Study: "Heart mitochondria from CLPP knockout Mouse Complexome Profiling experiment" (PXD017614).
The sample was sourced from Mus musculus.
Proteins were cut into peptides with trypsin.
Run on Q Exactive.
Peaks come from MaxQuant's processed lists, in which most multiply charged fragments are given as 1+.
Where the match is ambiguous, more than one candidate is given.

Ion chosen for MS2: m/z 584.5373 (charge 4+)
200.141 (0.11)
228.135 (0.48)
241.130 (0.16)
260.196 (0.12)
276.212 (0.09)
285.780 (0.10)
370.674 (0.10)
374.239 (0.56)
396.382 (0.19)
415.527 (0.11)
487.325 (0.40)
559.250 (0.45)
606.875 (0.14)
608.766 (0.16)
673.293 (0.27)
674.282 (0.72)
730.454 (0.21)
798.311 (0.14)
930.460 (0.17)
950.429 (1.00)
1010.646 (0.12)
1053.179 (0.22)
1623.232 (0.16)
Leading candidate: TREGN[+0.9840]DLYHEM[+15.9949]IESGVINLK (0.85)
Modified residues: deamidation on N5 and oxidation on M11
Molecular formula: C99H159N27O36S
Theoretical neutral mass: 2334.1162 Da
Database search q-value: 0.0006
Protein: ATP synthase F(1) complex catalytic subunit beta, mitochondrial (Atp5f1b, P56480)
Organism: Mus musculus
Neutral mass: 2334.120 Da
Residues whose order the peaks leave open: T1-N5, L7-Y8, H9-E10, M11-E13, S14-V16, L19-K20
Fragment assignments:
| m/z | ion |
|---|---|
| 200.141 | internal-IN-CO |
| 228.135 | internal-IN |
| 241.130 | b2-NH3 |
| 260.196 | y2 |
| 374.239 | y3 |
| 487.325 | y4 |
| 559.250 | b5 |
| 608.766 | b10(2+) |
| 674.282 | b6 |
| 730.454 | y7 |
| 950.429 | b8 |